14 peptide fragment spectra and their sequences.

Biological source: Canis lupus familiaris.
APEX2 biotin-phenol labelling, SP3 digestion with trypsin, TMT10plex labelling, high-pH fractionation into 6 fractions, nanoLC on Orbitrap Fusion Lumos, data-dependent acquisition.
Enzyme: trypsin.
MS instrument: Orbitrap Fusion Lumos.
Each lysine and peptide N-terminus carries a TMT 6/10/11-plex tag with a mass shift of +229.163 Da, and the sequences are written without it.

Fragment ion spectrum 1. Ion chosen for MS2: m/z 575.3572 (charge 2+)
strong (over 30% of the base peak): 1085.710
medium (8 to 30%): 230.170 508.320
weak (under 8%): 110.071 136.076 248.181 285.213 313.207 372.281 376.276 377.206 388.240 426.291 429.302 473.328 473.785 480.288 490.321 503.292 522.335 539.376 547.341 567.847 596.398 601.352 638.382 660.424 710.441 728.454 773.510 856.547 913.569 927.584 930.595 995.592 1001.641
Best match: M(ox)LGGLGK (confidence 0.90)
Error: +0.5 ppm; Matched intensity: 16%; Organism: Canis lupus; Measured neutral mass: 1148.700 Da
Ions assigned: [(230.170, "tag ion"), (376.276, "y(1)"), (377.206, "b(1)"), (426.291, "b(2)-CH4SO"), (660.424, "y(5)"), (710.441, "b(6)-CH4SO"), (773.510, "y(6)")]

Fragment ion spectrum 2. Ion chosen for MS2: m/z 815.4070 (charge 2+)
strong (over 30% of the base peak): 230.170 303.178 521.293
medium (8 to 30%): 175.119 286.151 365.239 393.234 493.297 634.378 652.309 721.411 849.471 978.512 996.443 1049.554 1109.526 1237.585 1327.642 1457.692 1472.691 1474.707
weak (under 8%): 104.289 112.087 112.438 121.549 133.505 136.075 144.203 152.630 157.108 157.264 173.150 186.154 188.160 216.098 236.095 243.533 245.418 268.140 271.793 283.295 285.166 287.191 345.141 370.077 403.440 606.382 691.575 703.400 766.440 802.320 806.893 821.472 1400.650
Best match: YQISQEAYDQR (confidence 0.99)
Error: -0.2 ppm; Matched intensity: 78%; Organism: Canis lupus; Measured neutral mass: 1628.799 Da
Ions assigned: [(112.087, "R-NH3 immonium"), (136.075, "Y immonium"), (157.108, "y(1)-H2O"), (175.119, "y(1)"), (216.098, "internal SQ"), (230.170, "tag ion"), (285.166, "y(2)-H2O"), (286.151, "y(2)-NH3"), (303.178, "y(2)"), (345.141, "internal SQE"), (365.239, "a(1)"), (393.234, "b(1)"), (493.297, "a(2)"), (521.293, "b(2)"), (606.382, "a(3)"), (634.378, "b(3)"), (652.309, "y(5)"), (703.400, "b(4)-H2O"), (721.411, "b(4)"), (806.893, "precursor-NH3++"), (821.472, "a(5)"), (849.471, "b(5)"), (978.512, "b(6)"), (996.443, "y(8)"), (1049.554, "b(7)"), (1109.526, "y(9)"), (1237.585, "y(10)"), (1327.642, "b(9)")]

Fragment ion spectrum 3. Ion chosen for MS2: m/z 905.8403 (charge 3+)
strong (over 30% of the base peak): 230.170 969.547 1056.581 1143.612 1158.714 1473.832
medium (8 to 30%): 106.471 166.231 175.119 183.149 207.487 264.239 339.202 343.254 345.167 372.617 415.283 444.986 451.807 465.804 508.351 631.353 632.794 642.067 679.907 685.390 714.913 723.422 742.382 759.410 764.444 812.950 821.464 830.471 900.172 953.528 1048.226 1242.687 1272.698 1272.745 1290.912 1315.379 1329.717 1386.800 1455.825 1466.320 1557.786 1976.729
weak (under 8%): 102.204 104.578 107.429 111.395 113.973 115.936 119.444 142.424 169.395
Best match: LKETIDNNSVSSPLQSLQQR (confidence 0.99)
Error: +0.8 ppm; Matched intensity: 62%; Organism: Canis lupus; Measured neutral mass: 2714.499 Da
Ions assigned: [(175.119, "y(1)"), (230.170, "tag ion"), (339.202, "internal PLQ"), (343.254, "b(1)"), (415.283, "b(3)++"), (465.804, "b(4)++"), (631.353, "y(5)"), (685.390, "b(8)-NH3++"), (742.382, "y(6)-NH3"), (759.410, "y(6)"), (821.464, "b(11)-H2O++"), (830.471, "b(11)++"), (900.172, "precursor-NH3+++"), (969.547, "y(8)"), (1056.581, "y(9)"), (1143.612, "y(10)"), (1158.714, "b(6)"), (1242.687, "y(11)"), (1329.717, "y(12)"), (1386.800, "b(8)"), (1455.825, "b(9)-H2O"), (1473.832, "b(9)"), (1557.786, "y(14)")]

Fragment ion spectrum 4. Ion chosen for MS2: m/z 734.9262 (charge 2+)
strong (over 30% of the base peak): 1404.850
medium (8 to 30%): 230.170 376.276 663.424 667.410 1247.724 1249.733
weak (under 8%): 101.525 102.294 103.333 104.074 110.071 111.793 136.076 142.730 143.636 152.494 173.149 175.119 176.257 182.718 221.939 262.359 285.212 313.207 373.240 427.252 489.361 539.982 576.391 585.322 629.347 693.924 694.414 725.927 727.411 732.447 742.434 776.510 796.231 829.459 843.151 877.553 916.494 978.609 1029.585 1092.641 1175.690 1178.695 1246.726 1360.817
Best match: M(ox)NTTLSSLK (confidence 0.99)
Error: +0.4 ppm; Matched intensity: 31%; Organism: Canis lupus; Measured neutral mass: 1467.838 Da
Ions assigned: [(230.170, "tag ion"), (376.276, "y(1)"), (427.252, "b(2)-CH4SO"), (489.361, "y(2)"), (576.391, "y(3)"), (629.347, "b(4)-CH4SO"), (663.424, "y(4)"), (725.927, "precursor-H2O++"), (742.434, "b(5)-CH4SO"), (776.510, "y(5)"), (829.459, "b(6)-CH4SO"), (877.553, "y(6)"), (916.494, "b(7)-CH4SO"), (978.609, "y(7)"), (1029.585, "b(8)-CH4SO"), (1092.641, "y(8)")]

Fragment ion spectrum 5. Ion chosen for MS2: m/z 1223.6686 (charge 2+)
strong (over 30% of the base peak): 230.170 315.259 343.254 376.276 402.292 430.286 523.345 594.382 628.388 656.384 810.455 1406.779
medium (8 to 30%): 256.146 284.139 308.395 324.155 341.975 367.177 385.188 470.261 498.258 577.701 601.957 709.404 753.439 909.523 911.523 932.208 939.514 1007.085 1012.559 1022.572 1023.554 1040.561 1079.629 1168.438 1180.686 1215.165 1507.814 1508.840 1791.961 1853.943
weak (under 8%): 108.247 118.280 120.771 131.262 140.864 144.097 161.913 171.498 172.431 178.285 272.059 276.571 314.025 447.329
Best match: LSPEPWTPETGLVTDAFK (confidence 0.99)
Error: +1.2 ppm; Matched intensity: 78%; Measured neutral mass: 2445.323 Da
Ions assigned: [(230.170, "tag ion"), (256.146, "internal PW-CO"), (284.139, "internal PW"), (315.259, "a(1)"), (324.155, "internal PEP"), (343.254, "b(1)"), (367.177, "internal PWT-H2O"), (376.276, "y(1)"), (385.188, "internal PWT"), (402.292, "a(2)"), (430.286, "b(2)"), (498.258, "internal PETGL"), (523.345, "y(2)"), (594.382, "y(3)"), (628.388, "a(4)"), (656.384, "b(4)"), (709.404, "y(4)"), (753.439, "b(5)"), (810.455, "y(5)"), (909.523, "y(6)"), (911.523, "a(6)"), (939.514, "b(6)"), (1040.561, "b(7)"), (1079.629, "y(8)"), (1180.686, "y(9)"), (1215.165, "precursor-NH3++"), (1406.779, "y(11)"), (1507.814, "y(12)")]

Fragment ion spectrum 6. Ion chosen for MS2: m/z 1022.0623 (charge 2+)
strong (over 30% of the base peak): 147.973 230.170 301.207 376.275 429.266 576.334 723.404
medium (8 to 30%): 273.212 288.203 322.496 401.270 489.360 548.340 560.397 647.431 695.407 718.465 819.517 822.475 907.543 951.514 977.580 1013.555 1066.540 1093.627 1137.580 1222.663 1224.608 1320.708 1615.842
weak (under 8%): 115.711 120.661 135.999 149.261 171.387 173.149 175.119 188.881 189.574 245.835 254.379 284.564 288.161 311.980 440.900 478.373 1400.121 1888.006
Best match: AQFFVEDASTASALK (confidence 0.99)
Error: +0.5 ppm; Matched intensity: 66%; Organism: Canis lupus; Measured neutral mass: 2042.110 Da
Ions assigned: [(230.170, "tag ion"), (273.212, "a(1)"), (301.207, "b(1)"), (376.275, "y(1)"), (401.270, "a(2)"), (429.266, "b(2)"), (489.360, "y(2)"), (548.340, "a(3)"), (560.397, "y(3)"), (576.334, "b(3)"), (647.431, "y(4)"), (695.407, "a(4)"), (718.465, "y(5)"), (723.404, "b(4)"), (819.517, "y(6)"), (822.475, "b(5)"), (951.514, "b(6)"), (977.580, "y(8)"), (1013.555, "precursor-NH3++"), (1066.540, "b(7)"), (1137.580, "b(8)"), (1224.608, "b(9)")]

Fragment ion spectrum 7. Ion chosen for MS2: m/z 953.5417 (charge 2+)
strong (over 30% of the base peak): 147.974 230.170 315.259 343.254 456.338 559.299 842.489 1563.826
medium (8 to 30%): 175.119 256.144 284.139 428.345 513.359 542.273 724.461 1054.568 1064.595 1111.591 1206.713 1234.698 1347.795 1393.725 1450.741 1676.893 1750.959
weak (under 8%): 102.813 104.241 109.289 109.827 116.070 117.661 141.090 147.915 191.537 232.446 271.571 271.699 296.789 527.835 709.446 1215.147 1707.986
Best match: LLGPNAGPDGLIPWTR (confidence 0.99)
Error: +0.7 ppm; Matched intensity: 68%; Organism: Canis lupus; Measured neutral mass: 1905.069 Da
Ions assigned: [(175.119, "y(1)"), (230.170, "tag ion"), (256.144, "internal PW-CO"), (284.139, "internal PW"), (315.259, "a(1)"), (343.254, "b(1)"), (428.345, "a(2)"), (456.338, "b(2)"), (513.359, "b(3)"), (542.273, "y(4)-NH3"), (559.299, "y(4)"), (724.461, "b(5)"), (842.489, "y(7)"), (1054.568, "y(9)"), (1064.595, "b(9)"), (1111.591, "y(10)"), (1234.698, "b(11)"), (1347.795, "b(12)"), (1393.725, "y(13)"), (1450.741, "y(14)"), (1563.826, "y(15)")]

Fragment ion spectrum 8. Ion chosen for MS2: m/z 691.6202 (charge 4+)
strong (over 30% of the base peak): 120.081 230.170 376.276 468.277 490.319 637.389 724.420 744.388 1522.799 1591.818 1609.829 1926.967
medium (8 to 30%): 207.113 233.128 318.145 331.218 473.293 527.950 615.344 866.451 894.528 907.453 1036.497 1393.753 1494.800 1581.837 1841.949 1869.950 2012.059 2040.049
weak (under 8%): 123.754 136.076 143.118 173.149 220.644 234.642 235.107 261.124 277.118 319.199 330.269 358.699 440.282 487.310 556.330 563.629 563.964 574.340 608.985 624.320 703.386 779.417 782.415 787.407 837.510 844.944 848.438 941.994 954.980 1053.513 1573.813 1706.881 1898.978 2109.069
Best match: THFEYEKESPYGLSFNK (confidence 0.99)
Error: -0.3 ppm; Matched intensity: 91%; Organism: Canis lupus; Measured neutral mass: 2762.452 Da
Ions assigned: [(120.081, "F immonium"), (136.076, "Y immonium"), (207.113, "internal SF-CO"), (230.170, "tag ion"), (233.128, "internal PY-CO"), (234.642, "b(2)++"), (235.107, "internal SF"), (261.124, "internal PY"), (277.118, "internal FE"), (318.145, "internal PYG"), (319.199, "y(3)++"), (331.218, "b(1)"), (376.276, "y(1)"), (440.282, "a(2)"), (468.277, "b(2)"), (473.293, "y(2)-NH3"), (487.310, "internal EK"), (490.319, "y(2)"), (556.330, "internal KES-H2O"), (574.340, "internal KES"), (615.344, "b(3)"), (637.389, "y(3)"), (703.386, "internal EKES"), (724.420, "y(4)"), (744.388, "b(4)"), (779.417, "internal EYEK"), (837.510, "y(5)"), (844.944, "b(10)-H2O++"), (894.528, "y(6)"), (907.453, "b(5)"), (954.980, "b(12)-H2O++"), (1036.497, "b(6)"), (1393.753, "b(7)"), (1494.800, "a(8)"), (1522.799, "b(8)"), (1581.837, "a(9)"), (1591.818, "b(9)-H2O"), (1609.829, "b(9)"), (1706.881, "b(10)"), (1841.949, "a(11)"), (1869.950, "b(11)"), (1898.978, "a(12)"), (1926.967, "b(12)"), (2012.059, "a(13)"), (2040.049, "b(13)"), (2109.069, "b(14)-H2O")]

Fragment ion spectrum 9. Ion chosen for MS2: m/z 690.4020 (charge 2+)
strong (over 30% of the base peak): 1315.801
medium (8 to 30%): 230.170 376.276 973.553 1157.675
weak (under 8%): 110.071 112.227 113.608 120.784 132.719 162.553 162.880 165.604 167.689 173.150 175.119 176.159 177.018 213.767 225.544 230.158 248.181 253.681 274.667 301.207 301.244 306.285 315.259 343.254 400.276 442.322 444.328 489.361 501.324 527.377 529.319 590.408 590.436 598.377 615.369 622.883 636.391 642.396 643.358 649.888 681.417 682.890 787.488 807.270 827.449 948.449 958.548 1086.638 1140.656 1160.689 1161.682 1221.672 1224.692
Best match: LGENM(ox)TLK (confidence 0.90)
Error: -0.1 ppm; Matched intensity: 29%; Organism: Canis lupus; Measured neutral mass: 1378.789 Da
Ions assigned: [(230.170, "tag ion"), (315.259, "a(1)"), (343.254, "b(1)"), (376.276, "y(1)"), (400.276, "b(2)"), (489.361, "y(2)"), (501.324, "a(3)"), (529.319, "b(3)"), (590.408, "y(3)"), (615.369, "a(4)"), (643.358, "b(4)"), (787.488, "y(5)-CH4SO"), (827.449, "b(6)-CH4SO"), (973.553, "y(7)-CH4SO")]

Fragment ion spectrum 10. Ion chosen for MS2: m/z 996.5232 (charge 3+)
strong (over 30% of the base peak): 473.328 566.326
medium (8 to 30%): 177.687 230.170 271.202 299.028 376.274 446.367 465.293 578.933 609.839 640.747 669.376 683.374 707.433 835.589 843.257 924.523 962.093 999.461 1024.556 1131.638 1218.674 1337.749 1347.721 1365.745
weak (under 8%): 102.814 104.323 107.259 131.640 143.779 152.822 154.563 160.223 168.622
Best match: KLNDSDSFPGGTGSAASTEAYPK (confidence 0.90)
Error: -0.5 ppm; Matched intensity: 63%; Measured neutral mass: 2986.548 Da
Ions assigned: [(230.170, "tag ion"), (376.274, "y(1)"), (465.293, "b(4)++"), (473.328, "y(2)"), (566.326, "b(6)++"), (609.839, "b(7)++"), (683.374, "b(8)++"), (707.433, "y(4)"), (1024.556, "y(7)"), (1131.638, "b(6)"), (1218.674, "b(7)"), (1337.749, "a(8)"), (1347.721, "b(8)-H2O"), (1365.745, "b(8)")]

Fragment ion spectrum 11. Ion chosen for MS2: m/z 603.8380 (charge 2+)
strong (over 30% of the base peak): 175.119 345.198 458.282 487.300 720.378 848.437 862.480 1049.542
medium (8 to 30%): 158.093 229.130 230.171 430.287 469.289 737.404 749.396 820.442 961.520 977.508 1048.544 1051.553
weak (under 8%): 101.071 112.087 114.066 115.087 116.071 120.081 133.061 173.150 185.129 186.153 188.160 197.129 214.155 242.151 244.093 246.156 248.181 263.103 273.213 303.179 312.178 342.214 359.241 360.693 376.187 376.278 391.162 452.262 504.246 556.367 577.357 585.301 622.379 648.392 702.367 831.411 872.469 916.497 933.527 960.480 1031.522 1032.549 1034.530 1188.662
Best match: DIFDQLAR (confidence 0.99)
Error: +0.6 ppm; Matched intensity: 77%; Measured neutral mass: 1205.661 Da
Ions assigned: [(101.071, "Q immonium"), (112.087, "R-NH3 immonium"), (120.081, "F immonium"), (158.093, "y(1)-NH3"), (175.119, "y(1)"), (185.129, "internal LA"), (214.155, "internal QL-CO"), (229.130, "y(2)-NH3"), (230.171, "tag ion"), (242.151, "internal QL"), (244.093, "internal DQ"), (246.156, "y(2)"), (263.103, "internal FD"), (342.214, "y(3)-NH3"), (345.198, "b(1)"), (359.241, "y(3)"), (376.187, "internal IFD"), (391.162, "internal FDQ"), (430.287, "a(2)"), (458.282, "b(2)"), (469.289, "y(4)-H2O"), (487.300, "y(4)"), (504.246, "internal IFDQ"), (577.357, "a(3)"), (585.301, "y(5)-NH3"), (702.367, "b(4)-H2O"), (720.378, "b(4)"), (749.396, "y(6)"), (820.442, "a(5)"), (831.411, "b(5)-NH3"), (848.437, "b(5)"), (862.480, "y(7)"), (933.527, "a(6)"), (961.520, "b(6)"), (1032.549, "b(7)")]

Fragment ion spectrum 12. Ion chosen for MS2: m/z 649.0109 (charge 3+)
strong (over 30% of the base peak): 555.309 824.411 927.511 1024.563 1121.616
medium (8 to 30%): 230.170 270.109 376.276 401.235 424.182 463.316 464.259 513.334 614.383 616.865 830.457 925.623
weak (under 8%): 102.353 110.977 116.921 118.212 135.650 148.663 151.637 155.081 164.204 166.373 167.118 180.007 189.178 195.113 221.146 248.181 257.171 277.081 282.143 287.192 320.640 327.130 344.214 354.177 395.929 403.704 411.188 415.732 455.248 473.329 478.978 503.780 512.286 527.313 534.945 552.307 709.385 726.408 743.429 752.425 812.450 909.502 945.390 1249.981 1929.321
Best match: GGGPGPGDPPPSETHK (confidence 0.99)
Error: +0.1 ppm; Matched intensity: 80%; Organism: Canis lupus; Measured neutral mass: 1944.011 Da
Ions assigned: [(155.081, "internal GP"), (167.118, "internal PP-CO"), (195.113, "internal PP"), (230.170, "tag ion"), (257.171, "y(2)++"), (270.109, "internal PGD"), (282.143, "internal PPS"), (287.192, "b(1)"), (327.130, "internal GPGD"), (344.214, "b(2)"), (376.276, "y(1)"), (401.235, "b(3)"), (411.188, "internal PPSE"), (415.732, "y(5)++"), (424.182, "internal PGPGD"), (464.259, "y(6)++"), (503.780, "y(7)-H2O++"), (513.334, "y(2)"), (527.313, "a(5)"), (552.307, "y(8)-H2O++"), (555.309, "b(5)"), (614.383, "y(3)"), (709.385, "b(7)"), (743.429, "y(4)"), (812.450, "y(5)-H2O"), (824.411, "b(8)"), (830.457, "y(5)"), (909.502, "y(6)-H2O"), (927.511, "y(6)"), (1024.563, "y(7)"), (1121.616, "y(8)")]

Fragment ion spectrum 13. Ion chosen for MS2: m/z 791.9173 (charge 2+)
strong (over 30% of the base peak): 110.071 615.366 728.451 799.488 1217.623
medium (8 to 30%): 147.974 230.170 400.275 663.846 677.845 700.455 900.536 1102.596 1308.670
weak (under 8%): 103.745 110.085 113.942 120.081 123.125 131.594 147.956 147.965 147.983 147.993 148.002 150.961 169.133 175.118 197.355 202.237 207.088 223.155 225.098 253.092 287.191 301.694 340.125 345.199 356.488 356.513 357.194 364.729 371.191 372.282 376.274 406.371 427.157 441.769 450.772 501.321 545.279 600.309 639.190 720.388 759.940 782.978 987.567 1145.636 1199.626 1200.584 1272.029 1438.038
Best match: GITNLATSDDHLP (confidence 0.99)
Error: -0.1 ppm; Matched intensity: 65%; Organism: Canis lupus; Measured neutral mass: 1581.820 Da
Ions assigned: [(110.071, "H immonium"), (225.098, "internal DH-CO"), (230.170, "tag ion"), (253.092, "internal DH"), (287.191, "b(1)"), (372.282, "a(2)"), (400.275, "b(2)"), (501.321, "b(3)"), (615.366, "b(4)"), (677.845, "b(11)++"), (700.455, "a(5)"), (728.451, "b(5)"), (799.488, "b(6)"), (900.536, "b(7)"), (987.567, "b(8)"), (1102.596, "b(9)"), (1200.584, "b(10)-NH3"), (1217.623, "b(10)")]

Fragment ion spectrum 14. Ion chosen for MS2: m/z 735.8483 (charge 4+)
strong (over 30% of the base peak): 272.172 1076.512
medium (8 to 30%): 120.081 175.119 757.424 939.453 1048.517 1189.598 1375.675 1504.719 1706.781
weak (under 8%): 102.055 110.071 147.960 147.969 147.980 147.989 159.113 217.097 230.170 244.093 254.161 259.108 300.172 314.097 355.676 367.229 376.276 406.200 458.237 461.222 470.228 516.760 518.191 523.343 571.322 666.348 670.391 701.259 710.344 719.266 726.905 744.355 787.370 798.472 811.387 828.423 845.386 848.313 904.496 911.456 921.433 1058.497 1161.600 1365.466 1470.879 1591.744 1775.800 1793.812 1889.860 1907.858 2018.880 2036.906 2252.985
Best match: HNNDTQHIWESDSNEFSVIADPR (confidence 0.99)
Error: +0.1 ppm; Matched intensity: 89%; Measured neutral mass: 2939.364 Da
Ions assigned: [(102.055, "E immonium"), (110.071, "H immonium"), (120.081, "F immonium"), (175.119, "y(1)"), (230.170, "tag ion"), (244.093, "internal NE"), (254.161, "y(2)-H2O"), (272.172, "y(2)"), (300.172, "internal IW"), (355.676, "b(4)++"), (367.229, "b(1)"), (406.200, "b(5)++"), (458.237, "y(4)"), (461.222, "b(6)-H2O++"), (470.228, "b(6)++"), (518.191, "internal WESD"), (571.322, "y(5)"), (670.391, "y(6)"), (710.344, "b(4)"), (744.355, "y(19)+++"), (757.424, "y(7)"), (787.370, "b(11)-H2O++"), (811.387, "b(5)"), (845.386, "b(12)-NH3++"), (904.496, "y(8)"), (911.456, "a(6)"), (921.433, "b(6)-H2O"), (939.453, "b(6)"), (1048.517, "a(7)"), (1058.497, "b(7)-H2O"), (1076.512, "b(7)"), (1161.600, "a(8)"), (1189.598, "b(8)"), (1375.675, "b(9)"), (1504.719, "b(10)"), (1591.744, "b(11)"), (1706.781, "b(12)"), (1775.800, "b(13)-H2O"), (1793.812, "b(13)"), (1889.860, "b(14)-H2O"), (1907.858, "b(14)"), (2018.880, "b(15)-H2O"), (2036.906, "b(15)"), (2252.985, "b(17)-H2O")]